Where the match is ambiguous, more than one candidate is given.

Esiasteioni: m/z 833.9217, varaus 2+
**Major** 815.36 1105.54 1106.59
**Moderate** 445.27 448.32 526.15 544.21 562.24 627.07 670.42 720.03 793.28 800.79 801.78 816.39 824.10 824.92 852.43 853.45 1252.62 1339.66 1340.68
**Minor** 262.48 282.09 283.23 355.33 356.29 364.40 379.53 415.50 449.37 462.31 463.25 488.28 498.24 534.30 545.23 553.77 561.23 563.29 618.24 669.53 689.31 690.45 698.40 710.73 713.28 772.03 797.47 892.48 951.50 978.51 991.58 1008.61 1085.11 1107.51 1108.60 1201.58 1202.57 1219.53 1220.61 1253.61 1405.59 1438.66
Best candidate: EVVSM(+15.99)PGVYQLSVDK
Conf.: 0.99
Theoretical neutral mass: 1665.8284 Da | Matched intensity: 61% | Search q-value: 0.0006 | Source protein: Delta-aminolevulinic acid dehydratase (hemB, P77969) | Protein positions: 45-59 | Neutral mass: 1665.829 Da
Assignments: 448.32 -> y4, 561.23 -> y5, 689.31 -> y6, 852.43 -> y7, 951.50 -> y8, 1105.54 -> y10, 1252.62 -> y11, 1339.66 -> y12, 670.42 -> y12++, 720.03 -> y13++, 562.24 -> b5, 815.36 -> b8, 978.51 -> b9, 1219.53 -> b11, 991.58 -> y9-NH3, 544.21 -> b5-H2O, 698.40 -> b7-H2O, 797.47 -> b8-H2O, 1201.58 -> b11-H2O, 534.30 -> a5, 449.37 -> y4 M+1, 563.29 -> b5 M+1, 816.39 -> b8 M+1, 853.45 -> y7 M+1, 1220.61 -> b11 M+1, 1253.61 -> y11 M+1, 1340.68 -> y12 M+1

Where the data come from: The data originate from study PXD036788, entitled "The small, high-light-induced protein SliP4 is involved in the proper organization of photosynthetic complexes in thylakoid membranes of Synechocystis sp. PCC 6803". Derived from Synechocystis sp. PCC 6803. Proteins were cut into peptides with trypsin. Source instrument: LTQ Orbitrap Velos. Fragments were measured at unit resolution, so match them within 0.5 m/z.